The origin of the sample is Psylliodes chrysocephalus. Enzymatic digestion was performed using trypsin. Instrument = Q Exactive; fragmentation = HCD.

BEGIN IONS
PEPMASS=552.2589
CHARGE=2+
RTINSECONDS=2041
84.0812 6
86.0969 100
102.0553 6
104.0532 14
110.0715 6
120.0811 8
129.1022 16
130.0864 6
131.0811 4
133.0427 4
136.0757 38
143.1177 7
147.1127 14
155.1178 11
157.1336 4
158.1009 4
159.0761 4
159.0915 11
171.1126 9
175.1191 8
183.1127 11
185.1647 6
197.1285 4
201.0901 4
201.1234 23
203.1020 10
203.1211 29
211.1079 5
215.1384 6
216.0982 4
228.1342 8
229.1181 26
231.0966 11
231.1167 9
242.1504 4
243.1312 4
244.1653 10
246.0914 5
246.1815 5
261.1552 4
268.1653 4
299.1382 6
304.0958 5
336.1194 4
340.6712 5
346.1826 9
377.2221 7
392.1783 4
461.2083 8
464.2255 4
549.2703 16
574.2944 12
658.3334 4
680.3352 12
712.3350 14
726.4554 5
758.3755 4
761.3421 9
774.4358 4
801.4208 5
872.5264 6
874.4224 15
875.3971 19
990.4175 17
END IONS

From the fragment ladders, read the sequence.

The neutral mass calculated from the precursor m/z 552.2589 and charge 2+ is 1102.503 Da.

y ladder, starting at 19.018 for water plus a proton, read from the C-terminus:
y1 147.1127: +128.0949 = K
y2 246.1815: +99.0688 = V
y3 377.2221: +131.0406 = M
y5 549.2703: +172.0482 = maybe D + G; order not shown
y6 712.3350: +163.0647 = Y
y7 875.3971: +163.0621 = Y
y8 990.4175: +115.0204 = D
Subtract the last y ion from the whole peptide (MH+): 113.09 = L/I

From the N-terminus, the b series, with one proton (1.007) as its origin:
b2 229.1181: +228.1108 = maybe D + L/I, or E + V, or M + P; order not shown
b3 392.1783: +163.0602 = Y

These steps get as far as LDYY{172.0482}MVK, leaving the gaps open. Mass does not tell L from I, so L stands for either.

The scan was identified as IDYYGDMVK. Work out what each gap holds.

172.0482 = GD (calculated 172.048)
Peptide mass: 1102.500 Da (calculated).

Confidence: 0.99
Peak identities: 86.0969 [imm L/I]; 136.0757 [imm Y]; 203.1211 [internal MV-CO]; 229.1181 [b(2)+]; 201.1234 [a(2)+]; 875.3971 [y(7)+]; 990.4175 [y(8)+]; 549.2703 [y(5)+]; 129.1022 [y(1)-H2O+]; 712.3350 [y(6)+]; 147.1127 [y(1)+]; 104.0532 [imm M]; 231.1167 [internal MV]; 377.2221 [y(3)+]; 130.0864 [y(1)-NH3+]; 84.0812 [imm K-NH3]; 304.0958 [internal GDM]; 211.1079 [b(2)-H2O+]; 246.1815 [y(2)+]; 392.1783 [b(3)+]; 336.1194 [internal YGD]